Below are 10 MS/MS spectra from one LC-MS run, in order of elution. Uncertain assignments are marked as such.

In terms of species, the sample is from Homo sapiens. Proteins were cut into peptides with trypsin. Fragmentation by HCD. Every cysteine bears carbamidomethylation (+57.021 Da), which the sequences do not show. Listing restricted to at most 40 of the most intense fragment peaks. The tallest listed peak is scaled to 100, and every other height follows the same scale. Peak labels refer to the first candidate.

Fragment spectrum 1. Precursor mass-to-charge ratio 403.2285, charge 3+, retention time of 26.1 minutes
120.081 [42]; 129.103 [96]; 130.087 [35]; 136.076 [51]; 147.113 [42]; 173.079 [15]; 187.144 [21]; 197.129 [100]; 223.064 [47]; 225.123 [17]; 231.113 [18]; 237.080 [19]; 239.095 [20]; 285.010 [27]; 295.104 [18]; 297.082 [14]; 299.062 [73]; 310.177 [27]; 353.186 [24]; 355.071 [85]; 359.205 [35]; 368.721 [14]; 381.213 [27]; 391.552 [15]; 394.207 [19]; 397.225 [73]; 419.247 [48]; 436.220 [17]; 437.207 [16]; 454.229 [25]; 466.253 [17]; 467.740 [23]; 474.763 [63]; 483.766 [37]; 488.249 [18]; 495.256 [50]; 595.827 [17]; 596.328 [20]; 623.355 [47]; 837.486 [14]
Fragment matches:
y1+ +K: 147.11
y2+ +Y: 310.18
y3+ +A: 381.21
y4+ +N: 495.26
y5+ +K: 623.36
y6++ +L: 368.72
y7+ +T: 837.49
y7++: 419.25
y8++ +E: 483.77
y1-H2O+: 129.10
y1-NH3+: 130.09
y8-H2O++: 474.76
b2-NH3+: 225.12
b3-H2O+: 353.19
b4-H2O+: 454.23
p-H2O+++: 397.23
immonium Y: 136.08
Peptide call: QLETLKNAYK (prob. 99%)

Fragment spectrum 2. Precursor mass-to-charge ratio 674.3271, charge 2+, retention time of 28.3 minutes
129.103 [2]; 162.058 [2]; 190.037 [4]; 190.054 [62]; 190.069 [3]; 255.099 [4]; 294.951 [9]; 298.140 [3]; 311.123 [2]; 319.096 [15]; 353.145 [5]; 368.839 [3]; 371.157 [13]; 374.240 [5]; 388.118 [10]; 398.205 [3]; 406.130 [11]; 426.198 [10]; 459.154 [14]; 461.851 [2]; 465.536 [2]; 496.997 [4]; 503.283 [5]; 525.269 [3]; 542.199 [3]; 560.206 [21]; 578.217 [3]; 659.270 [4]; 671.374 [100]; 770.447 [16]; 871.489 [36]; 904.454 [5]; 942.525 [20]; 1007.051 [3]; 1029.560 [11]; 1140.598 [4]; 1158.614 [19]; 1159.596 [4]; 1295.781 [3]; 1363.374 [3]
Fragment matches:
y4+: 374.24
y5+ +E: 503.28
y7+ +PA: 671.37
y8+ +V: 770.45
y9+ +T: 871.49
y10+ +A: 942.53
y11+ +S: 1029.56
y1-H2O+: 129.10
y12-NH3+: 1140.60
internal PAE: 298.14
internal PAEGA: 426.20
internal PAEGAV: 525.27
Peptide call: (+43.01)-M(+15.99)QSATVPAEGAVK (prob. 90%)

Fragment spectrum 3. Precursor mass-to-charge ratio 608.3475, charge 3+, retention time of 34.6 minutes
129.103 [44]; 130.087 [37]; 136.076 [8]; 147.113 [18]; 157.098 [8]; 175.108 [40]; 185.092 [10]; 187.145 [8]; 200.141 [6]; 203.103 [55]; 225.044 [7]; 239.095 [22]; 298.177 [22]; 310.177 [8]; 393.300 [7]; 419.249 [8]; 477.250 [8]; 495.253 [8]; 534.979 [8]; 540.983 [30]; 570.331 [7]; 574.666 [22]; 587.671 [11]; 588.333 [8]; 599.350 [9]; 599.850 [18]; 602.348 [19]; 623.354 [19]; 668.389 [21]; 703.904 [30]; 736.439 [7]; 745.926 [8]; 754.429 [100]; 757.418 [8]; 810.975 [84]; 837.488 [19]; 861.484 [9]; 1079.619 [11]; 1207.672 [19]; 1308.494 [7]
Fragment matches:
y1+ +K: 147.11
y2+ +Y: 310.18
y4+ +NA: 495.25
y5+ +K: 623.35
y6+ +L: 736.44
y7+ +T: 837.49
y7++: 419.25
y9+ +LE: 1079.62
y10+ +Q: 1207.67
y11++ +K: 668.39
y12++ +A: 703.90
y13++ +T: 754.43
y14++ +I: 810.98
y14+++: 540.98
y15++ +T: 861.48
y15+++: 574.67
b2+ +TT: 203.10
y1-H2O+: 129.10
y1-NH3+: 130.09
y4-H2O+: 477.25
y13-NH3++: 745.93
b2-H2O+: 185.09
b3-H2O+: 298.18
b6-NH3+: 599.35
a2+: 175.11
p-H2O+++: 602.35
internal AK: 200.14
immonium Y: 136.08
Peptide call: TTITAKQLETLKNAYK (prob. 99%)

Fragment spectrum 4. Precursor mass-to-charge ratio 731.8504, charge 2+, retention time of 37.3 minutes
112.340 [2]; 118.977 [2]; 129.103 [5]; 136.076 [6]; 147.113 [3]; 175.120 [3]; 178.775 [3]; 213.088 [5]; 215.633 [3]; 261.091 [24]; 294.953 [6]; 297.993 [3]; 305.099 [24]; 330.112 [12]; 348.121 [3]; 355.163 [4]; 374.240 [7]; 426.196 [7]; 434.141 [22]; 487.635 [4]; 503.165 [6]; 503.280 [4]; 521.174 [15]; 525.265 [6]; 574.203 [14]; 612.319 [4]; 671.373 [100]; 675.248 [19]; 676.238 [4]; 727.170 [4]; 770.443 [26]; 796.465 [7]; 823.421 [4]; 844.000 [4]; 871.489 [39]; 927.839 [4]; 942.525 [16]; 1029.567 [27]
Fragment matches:
y1+ +K: 147.11
y4+ +GAV: 374.24
y5+ +E: 503.28
y7+ +PA: 671.37
y8+ +V: 770.44
y9+ +T: 871.49
y10+ +A: 942.53
y11+ +S: 1029.57
y1-H2O+: 129.10
b6-NH3+: 676.24
internal PAEG: 355.16
internal PAEGA: 426.20
internal PAEGAV: 525.27
Peptide call: (+43.01)-MMQSATVPAEGAVK (prob. 90%)

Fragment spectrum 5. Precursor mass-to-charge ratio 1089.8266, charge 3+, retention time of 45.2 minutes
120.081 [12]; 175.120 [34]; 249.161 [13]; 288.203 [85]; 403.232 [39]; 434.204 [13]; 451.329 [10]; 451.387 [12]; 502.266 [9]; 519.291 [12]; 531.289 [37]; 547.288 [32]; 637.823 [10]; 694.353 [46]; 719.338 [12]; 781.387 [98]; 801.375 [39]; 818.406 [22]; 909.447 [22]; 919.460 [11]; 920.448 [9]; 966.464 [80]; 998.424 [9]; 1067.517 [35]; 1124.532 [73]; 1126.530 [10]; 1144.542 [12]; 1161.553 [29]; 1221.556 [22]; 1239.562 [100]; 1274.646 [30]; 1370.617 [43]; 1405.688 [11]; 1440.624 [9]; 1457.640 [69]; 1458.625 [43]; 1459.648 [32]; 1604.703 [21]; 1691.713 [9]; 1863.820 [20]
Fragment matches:
y1+ +R: 175.12
y2+ +L: 288.20
y3+ +D: 403.23
y4+ +Q: 531.29
y5+ +Y: 694.35
y6+ +S: 781.39
y7+ +Q: 909.45
y8+ +G: 966.46
y9+ +T: 1067.52
y10+ +G: 1124.53
y11+ +D: 1239.56
y12+ +M: 1370.62
y13+ +S: 1457.64
y14+ +F: 1604.70
b5+: 547.29
b7+ +GD: 719.34
b8+ +V: 818.41
b9+ +T: 919.46
b12+ +GGQ: 1161.55
b13+ +L: 1274.65
b14+ +M: 1405.69
y11-H2O+: 1221.56
y13-NH3+: 1440.62
b8-NH3+: 801.38
b12-NH3+: 1144.54
a2+: 249.16
a5+: 519.29
internal YGNV: 434.20
immonium F: 120.08
Peptide call: IYGNVGDVTGGQLMNGSFSMDGTGQSYQDLR (prob. 99%)

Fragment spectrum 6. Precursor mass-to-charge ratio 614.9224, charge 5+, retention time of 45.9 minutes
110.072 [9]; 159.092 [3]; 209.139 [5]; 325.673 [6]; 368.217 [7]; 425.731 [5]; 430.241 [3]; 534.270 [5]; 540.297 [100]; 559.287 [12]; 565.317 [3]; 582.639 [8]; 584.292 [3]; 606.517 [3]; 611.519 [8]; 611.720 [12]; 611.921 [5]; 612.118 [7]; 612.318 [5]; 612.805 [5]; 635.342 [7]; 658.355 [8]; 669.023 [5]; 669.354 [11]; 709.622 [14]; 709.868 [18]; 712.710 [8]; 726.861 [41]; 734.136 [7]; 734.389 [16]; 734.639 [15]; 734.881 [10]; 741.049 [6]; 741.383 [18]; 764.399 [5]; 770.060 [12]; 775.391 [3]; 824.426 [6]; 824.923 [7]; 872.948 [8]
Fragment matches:
y12+++: 540.30
y15+++ +GLD: 635.34
y16+++ +T: 669.02
y18+++ +SE: 741.05
y19+++ +S: 770.06
b5++: 325.67
b7++ +LS: 425.73
b10++ +SET: 584.29
b11++ +G: 612.81
b13++ +LD: 726.86
a2+: 209.14
p-NH3^5: 611.52
immonium H: 110.07
immonium W: 159.09
p-NH3^5 iso1: 611.72
p-NH3^5 iso2: 611.92
p-NH3^5 iso3: 612.12
y16+++ iso1: 669.35
Peptide call: HVREQLSSETGLDMRVVQVWFQNRR (prob. 90%)

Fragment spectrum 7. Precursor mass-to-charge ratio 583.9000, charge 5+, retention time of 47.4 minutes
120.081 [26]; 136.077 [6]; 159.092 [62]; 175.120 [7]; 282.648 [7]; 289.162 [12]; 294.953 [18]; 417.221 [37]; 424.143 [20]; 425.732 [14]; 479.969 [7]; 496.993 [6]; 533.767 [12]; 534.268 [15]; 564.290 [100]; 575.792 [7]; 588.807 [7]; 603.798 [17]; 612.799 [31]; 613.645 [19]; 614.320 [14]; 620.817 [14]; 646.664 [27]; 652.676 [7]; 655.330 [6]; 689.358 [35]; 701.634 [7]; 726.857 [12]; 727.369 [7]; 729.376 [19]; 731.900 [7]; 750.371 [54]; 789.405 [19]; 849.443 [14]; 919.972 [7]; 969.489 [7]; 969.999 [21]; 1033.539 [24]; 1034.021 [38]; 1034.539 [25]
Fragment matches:
y1+ +R: 175.12
y2+ +N: 289.16
y3+ +Q: 417.22
y4+ +F: 564.29
y4++: 282.65
y5+ +W: 750.37
y6+ +V: 849.44
y11++: 731.90
y12++ +D: 789.41
b7++: 425.73
b9++ +SE: 533.77
b11++ +TG: 612.80
b13++ +LD: 726.86
b16++ +MRV: 919.97
b16+++: 613.65
b17++ +V: 969.49
b17+++: 646.66
b18++ +Q: 1033.54
b18+++: 689.36
b11-H2O++: 603.80
p++++: 729.38
immonium F: 120.08
immonium W: 159.09
b9++ iso1: 534.27
b17++ iso1: 970.00
Peptide call: HVREQLSSETGLDMRVVQVWFQNR picked at isotope +1 (prob. 90%)

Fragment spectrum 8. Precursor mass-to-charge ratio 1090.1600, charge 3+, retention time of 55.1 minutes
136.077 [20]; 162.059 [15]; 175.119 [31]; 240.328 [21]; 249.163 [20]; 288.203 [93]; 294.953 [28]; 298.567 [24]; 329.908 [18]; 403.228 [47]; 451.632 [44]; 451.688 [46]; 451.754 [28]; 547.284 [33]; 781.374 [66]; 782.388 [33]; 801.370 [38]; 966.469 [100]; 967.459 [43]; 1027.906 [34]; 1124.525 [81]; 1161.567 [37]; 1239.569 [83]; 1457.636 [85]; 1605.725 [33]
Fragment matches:
y1+ +R: 175.12
y2+ +L: 288.20
y3+ +D: 403.23
y6+ +SYQ: 781.37
y8+ +GQ: 966.47
y10+ +GT: 1124.53
y11+ +D: 1239.57
y13+ +SM: 1457.64
b5+: 547.28
b12+: 1161.57
b8-NH3+: 801.37
a2+: 249.16
immonium Y: 136.08
Peptide call: IYGNVGDVTGGQLMN(+0.98)GSFSMDGTGQSYQDLR (prob. 60%); alternatively IYGNVGDVTGGQLMNGSFSMDGTGQSYQDLR picked at isotope +1 (prob. 25%)

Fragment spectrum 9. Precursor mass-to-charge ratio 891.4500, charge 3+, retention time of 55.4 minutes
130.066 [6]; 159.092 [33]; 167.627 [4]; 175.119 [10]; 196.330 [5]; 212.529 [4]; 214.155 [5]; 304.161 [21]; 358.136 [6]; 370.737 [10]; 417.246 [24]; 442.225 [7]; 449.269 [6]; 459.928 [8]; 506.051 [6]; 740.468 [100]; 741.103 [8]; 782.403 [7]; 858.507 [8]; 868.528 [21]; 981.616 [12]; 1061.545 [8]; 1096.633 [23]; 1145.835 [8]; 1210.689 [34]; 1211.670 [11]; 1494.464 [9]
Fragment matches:
y1+ +R: 175.12
y2+ +E: 304.16
y3+ +I: 417.25
y6+ +PLL: 740.47
y6++: 370.74
y7+ +Q: 868.53
y8+ +L: 981.62
y9+ +D: 1096.63
y10+ +N: 1210.69
b4+: 442.23
b8-H2O+: 782.40
a2+: 214.16
internal QND: 358.14
immonium W: 159.09
Peptide call: QIAEGTSISEMWQNDLQPLLIER picked at isotope +1 (prob. 65%); alternatively QIAEGTSISEMWQN(+0.98)DLQPLLIER (prob. 15%); alternatively QIAEGTSISEMWQ(+0.98)NDLQPLLIER (prob. 10%)

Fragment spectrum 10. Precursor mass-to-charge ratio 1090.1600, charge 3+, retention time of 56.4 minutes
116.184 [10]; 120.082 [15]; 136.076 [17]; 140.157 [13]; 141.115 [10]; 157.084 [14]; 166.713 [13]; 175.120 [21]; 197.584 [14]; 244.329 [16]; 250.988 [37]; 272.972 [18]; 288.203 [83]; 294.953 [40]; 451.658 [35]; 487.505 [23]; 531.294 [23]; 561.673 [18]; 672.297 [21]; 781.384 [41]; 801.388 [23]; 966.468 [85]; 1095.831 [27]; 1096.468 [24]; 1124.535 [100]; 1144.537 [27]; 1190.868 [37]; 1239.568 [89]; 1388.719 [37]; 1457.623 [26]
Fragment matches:
y1+ +R: 175.12
y2+ +L: 288.20
y4+ +QD: 531.29
y6+ +SY: 781.38
y8+ +GQ: 966.47
y10+ +GT: 1124.54
y11+ +D: 1239.57
y13+ +SM: 1457.62
b8-NH3+: 801.39
b12-NH3+: 1144.54
immonium F: 120.08
immonium Y: 136.08
Peptide call: IYGNVGDVTGGQLMN(+0.98)GSFSMDGTGQSYQDLR (prob. 50%); alternatively IYGNVGDVTGGQLMNGSFSMDGTGQSYQDLR picked at isotope +1 (prob. 25%); alternatively IYGN(+0.98)VGDVTGGQLMNGSFSMDGTGQSYQDLR (prob. 10%)